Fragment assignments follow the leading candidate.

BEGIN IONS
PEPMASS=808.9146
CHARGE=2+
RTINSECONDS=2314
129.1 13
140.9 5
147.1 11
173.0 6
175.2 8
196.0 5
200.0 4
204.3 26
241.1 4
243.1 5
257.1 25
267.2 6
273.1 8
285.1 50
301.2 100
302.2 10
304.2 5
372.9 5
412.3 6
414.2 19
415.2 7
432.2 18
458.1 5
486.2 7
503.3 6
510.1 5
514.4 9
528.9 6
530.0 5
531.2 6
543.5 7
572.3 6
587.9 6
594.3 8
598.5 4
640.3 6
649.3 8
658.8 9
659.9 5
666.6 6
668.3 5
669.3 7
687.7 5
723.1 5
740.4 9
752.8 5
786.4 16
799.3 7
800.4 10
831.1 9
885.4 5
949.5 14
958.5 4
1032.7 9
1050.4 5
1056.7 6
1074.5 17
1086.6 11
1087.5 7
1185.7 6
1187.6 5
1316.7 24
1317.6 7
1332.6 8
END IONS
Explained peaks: 129.1 y1-H2O, 147.1 y1, 204.3 y2, 257.1 a2, 267.2 b2-H2O, 285.1 b2, 301.2 y3, 412.3 y4-H2O, 414.2 b3-H2O, 415.2 b3-H2O 13C, 432.2 b3, 503.3 a4, 531.2 b4, 658.8 b10++, 668.3 b5, 740.4 y12++, 786.4 y7, 949.5 y8, 1074.5 b8, 1086.6 y9, 1087.5 y9 13C, 1185.7 y10, 1187.6 b9, 1316.7 b10, 1317.6 b10 13C, 1332.6 y11
Leading candidate: HFFVHYKDLEPGK (prob. 0.99)
Modified residues: none
Calculated mass: 1615.8147 Da
Mass error: -0.0 ppm
Intensity explained: 64%
Backbone bonds with an ion: 11 of 12
Protein's organism: Mycolicibacterium smegmatis
Observed mass: 1615.815 Da
Stretches of unproven order: K7-D8

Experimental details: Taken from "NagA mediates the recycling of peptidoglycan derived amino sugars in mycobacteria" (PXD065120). Taxon: Mycolicibacterium smegmatis. The proteins were cleaved with trypsin. Recorded on Orbitrap Fusion. Fragment masses are of low resolution, good to about 0.5 m/z.